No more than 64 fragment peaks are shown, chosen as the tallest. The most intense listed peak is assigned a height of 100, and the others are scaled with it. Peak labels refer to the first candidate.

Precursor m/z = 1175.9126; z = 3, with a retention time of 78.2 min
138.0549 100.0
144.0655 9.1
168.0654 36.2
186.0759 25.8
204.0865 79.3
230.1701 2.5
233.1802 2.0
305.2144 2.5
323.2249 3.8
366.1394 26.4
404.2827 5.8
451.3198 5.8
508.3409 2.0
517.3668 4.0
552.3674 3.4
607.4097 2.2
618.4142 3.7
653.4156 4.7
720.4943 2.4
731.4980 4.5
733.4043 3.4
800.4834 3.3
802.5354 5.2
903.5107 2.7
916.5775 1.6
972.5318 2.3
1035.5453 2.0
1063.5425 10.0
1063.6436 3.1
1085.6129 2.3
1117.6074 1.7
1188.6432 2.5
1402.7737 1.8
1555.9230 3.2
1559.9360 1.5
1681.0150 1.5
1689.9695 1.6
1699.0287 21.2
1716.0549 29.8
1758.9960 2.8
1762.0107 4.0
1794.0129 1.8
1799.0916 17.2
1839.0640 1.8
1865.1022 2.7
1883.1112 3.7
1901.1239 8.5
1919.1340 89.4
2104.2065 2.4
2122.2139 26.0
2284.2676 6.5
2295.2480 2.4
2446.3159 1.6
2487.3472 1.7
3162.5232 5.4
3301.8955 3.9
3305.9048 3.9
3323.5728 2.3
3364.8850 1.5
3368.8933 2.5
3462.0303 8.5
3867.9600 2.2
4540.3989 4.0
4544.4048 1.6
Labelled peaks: 451.3198 y1 +K[+304.2071], 552.3674 y2 +T, 653.4156 y3 +T, 800.4834 y4 +F, 404.2827 b1 +[+304.2071]-V, 517.3668 b2 +L, 618.4142 b3 +T, 731.4980 b4 +L, 802.5354 b5 +A, 916.5775 b6 +N, 1063.6436 b7 +F, 138.0549 HexNAc fragment oxonium, 144.0655 HexNAc fragment oxonium, 168.0654 HexNAc-2H2O oxonium, 186.0759 HexNAc-H2O oxonium, 204.0865 HexNAc oxonium, 366.1394 HexHexNAc oxonium, 1716.0549 Y0, 1919.1340 Y1, 2122.2139 Y2, 2284.2676 Y3, 2446.3159 Y4, 305.2144 cleaved tag
Top hit: [+304.2071]-VLTLANFTTK[+304.2071] carrying about 1810 Da of N-glycan of unsettled composition
Probability: 90%
Other contenders: -

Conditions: The biological source of the sample is Rattus norvegicus. Recorded for this sample: material: hippocampus; time: aged (70 weeks old at start); tmt mix: ethanol gavage and water gavage rats; fraction: 19. Proteins were subjected to digestion with trypsin. Acquisition was done on Q Exactive HF.